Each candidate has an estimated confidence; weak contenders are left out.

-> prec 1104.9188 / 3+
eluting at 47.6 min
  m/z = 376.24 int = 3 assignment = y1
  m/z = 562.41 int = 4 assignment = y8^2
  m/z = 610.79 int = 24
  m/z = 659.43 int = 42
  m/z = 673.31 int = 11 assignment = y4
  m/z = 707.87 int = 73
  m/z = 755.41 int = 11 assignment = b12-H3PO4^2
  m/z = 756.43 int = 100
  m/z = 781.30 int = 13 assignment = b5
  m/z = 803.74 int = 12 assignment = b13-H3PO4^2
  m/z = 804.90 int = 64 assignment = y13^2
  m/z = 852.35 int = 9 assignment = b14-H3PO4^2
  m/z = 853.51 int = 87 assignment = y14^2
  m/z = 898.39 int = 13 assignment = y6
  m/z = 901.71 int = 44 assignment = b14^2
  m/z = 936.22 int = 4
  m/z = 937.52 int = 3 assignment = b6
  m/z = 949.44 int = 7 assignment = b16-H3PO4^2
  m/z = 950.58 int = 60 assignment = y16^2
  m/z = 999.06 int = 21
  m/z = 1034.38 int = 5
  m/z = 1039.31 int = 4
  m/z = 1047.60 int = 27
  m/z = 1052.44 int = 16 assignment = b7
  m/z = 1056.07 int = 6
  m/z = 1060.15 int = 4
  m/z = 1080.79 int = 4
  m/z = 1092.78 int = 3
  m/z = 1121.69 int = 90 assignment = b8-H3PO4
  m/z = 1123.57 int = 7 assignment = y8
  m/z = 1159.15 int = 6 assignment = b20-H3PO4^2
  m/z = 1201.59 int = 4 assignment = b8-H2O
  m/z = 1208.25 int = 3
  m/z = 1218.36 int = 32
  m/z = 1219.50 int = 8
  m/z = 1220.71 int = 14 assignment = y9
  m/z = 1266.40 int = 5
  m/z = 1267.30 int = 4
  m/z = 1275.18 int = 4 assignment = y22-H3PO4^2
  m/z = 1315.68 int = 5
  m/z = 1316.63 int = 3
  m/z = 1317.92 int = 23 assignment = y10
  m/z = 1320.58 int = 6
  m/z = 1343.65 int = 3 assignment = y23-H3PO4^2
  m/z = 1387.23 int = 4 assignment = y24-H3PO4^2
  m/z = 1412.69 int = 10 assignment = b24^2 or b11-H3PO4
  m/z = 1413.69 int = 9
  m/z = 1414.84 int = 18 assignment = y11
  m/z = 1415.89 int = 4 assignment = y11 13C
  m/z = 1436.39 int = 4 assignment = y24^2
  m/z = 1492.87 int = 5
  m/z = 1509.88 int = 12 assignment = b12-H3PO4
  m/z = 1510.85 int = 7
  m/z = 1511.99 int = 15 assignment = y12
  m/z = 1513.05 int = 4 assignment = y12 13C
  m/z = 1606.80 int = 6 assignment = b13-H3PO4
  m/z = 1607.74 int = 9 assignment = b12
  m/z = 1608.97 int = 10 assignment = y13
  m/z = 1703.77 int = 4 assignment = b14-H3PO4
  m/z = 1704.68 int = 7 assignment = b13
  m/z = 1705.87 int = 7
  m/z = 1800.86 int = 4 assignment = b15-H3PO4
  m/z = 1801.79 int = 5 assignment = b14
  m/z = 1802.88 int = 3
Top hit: (tmt)-VISHDRDS(ph)PPPPPPPPPPPQPQPSLK(tmt)
Posterior probability: 99%
Not ruled out: n/a
Chemical formula: C143[13C]8H237N36[15N]2O43P
Monoisotopic mass: 3311.7473 Da
Precursor mass error: -3.9 ppm
Bond coverage: 15 of 25
Source protein: Protein virilizer homolog (VIRMA, Q69YN4)
Species: Homo sapiens
Measured neutral mass: 3311.735 Da

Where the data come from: The sample was taken from Homo sapiens. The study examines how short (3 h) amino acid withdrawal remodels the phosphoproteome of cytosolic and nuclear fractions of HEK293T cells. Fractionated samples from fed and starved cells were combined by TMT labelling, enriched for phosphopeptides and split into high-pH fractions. The sample: strain: HEK293T; material: cells; extract: phosphopeptide enrichment (Fe-NTA); fraction: 6. Digest: trypsin. Instrument: Orbitrap Fusion Lumos; fragmentation: CID. The fragment scans are low resolution (about ±0.5 m/z).